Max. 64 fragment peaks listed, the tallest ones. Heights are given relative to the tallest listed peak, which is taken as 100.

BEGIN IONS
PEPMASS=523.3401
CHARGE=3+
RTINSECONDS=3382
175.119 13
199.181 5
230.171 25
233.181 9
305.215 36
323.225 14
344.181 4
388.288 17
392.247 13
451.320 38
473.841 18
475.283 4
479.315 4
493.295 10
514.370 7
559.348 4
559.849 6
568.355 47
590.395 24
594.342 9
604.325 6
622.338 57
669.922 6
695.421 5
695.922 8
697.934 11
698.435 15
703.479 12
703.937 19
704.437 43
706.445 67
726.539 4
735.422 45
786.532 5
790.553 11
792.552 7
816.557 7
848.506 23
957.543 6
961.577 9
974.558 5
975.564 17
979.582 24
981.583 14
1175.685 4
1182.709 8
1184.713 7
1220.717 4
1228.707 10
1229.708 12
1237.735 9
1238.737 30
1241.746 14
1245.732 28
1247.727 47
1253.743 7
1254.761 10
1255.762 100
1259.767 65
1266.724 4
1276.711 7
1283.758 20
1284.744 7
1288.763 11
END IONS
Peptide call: none found
Measured neutral mass: 1566.998 Da

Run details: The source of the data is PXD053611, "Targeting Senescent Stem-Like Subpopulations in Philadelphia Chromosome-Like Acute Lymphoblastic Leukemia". Sample species: Mus musculus. Sample conditions: run type: fraction series; material: leukemia cells from xenograft; health: CRLF2-rearranged Ph-like B-cell acute lymphoblastic leukemia; treatment: ruxolitinib in vivo; extract: TiO2 phosphopeptide enrichment; mixed channels: ruxolitinib 0, 3, 7, 28, 56 days in two xenograft models; fraction: 4. Digest: trypsin. The spectra come from Q Exactive HF, and fragmentation was by HCD.